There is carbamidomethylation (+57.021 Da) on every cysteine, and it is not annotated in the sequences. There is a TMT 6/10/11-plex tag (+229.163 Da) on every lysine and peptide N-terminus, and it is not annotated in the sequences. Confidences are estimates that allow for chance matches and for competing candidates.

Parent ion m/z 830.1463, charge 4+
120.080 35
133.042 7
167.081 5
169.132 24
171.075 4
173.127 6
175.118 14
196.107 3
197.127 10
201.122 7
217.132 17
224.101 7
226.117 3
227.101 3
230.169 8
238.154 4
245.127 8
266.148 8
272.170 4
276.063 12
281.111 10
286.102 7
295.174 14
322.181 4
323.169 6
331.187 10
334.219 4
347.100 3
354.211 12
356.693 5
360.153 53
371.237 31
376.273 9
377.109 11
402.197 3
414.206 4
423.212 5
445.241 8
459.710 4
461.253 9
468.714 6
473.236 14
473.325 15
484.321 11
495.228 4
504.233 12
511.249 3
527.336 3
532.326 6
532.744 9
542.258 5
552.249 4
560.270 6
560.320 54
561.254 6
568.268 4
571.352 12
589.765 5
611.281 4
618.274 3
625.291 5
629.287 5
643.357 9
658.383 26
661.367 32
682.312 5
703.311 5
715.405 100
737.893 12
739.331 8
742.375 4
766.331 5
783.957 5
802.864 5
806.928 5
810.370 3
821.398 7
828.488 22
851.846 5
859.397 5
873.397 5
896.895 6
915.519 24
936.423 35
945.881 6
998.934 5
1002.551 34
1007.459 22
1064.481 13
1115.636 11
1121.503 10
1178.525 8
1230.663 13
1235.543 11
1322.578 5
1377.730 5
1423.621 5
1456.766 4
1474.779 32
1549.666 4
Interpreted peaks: 120.080 -> imm(F), 133.042 -> imm(C(cam)), 169.132 -> internal PV-CO, 173.127 -> internal VT-CO, 175.118 -> y(1), 197.127 -> internal PV, 201.122 -> internal VT, 217.132 -> internal PF-CO, 230.169 -> intact tag, 245.127 -> internal PF, 276.063 -> internal CD, 347.100 -> internal CDA, 354.211 -> y(3)-NH3, 360.153 -> internal PFD, 371.237 -> y(3), 377.109 -> internal TCD, 461.253 -> b(3), 473.236 -> internal PFDL, 484.321 -> y(4), 532.326 -> a(4), 560.270 -> internal PFDLS, 560.320 -> b(4), 571.352 -> y(5), 643.357 -> b(5)-H2O, 658.383 -> y(6), 661.367 -> b(5), 715.405 -> y(7), 737.893 -> y(14) 2+, 821.398 -> b(6), 828.488 -> y(8), 915.519 -> y(9), 936.423 -> b(7), 1002.551 -> y(10), 1007.459 -> b(8), 1064.481 -> b(9), 1115.636 -> y(11), 1121.503 -> b(10), 1178.525 -> b(11), 1230.663 -> y(12), 1235.543 -> b(12), 1322.578 -> b(13), 1377.730 -> y(13), 1423.621 -> b(14), 1456.766 -> y(14)-H2O, 1474.779 -> y(14), 1549.666 -> b(16)-H3PO4
Best hit: GSSVTCDAGGGGSTGS[Phospho]PVPFDLSSIGSSLPVR, toss-up or GSSVTCDAGGGGSTGS[Phospho]PVPFDLSSLGSSLPVR, toss-up

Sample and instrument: In terms of species, the sample is from Danio rerio. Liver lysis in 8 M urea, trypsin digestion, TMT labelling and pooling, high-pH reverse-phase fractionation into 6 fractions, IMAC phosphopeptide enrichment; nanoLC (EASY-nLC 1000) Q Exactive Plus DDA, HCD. For digestion, trypsin was used. Instrument: Q Exactive Plus, HCD.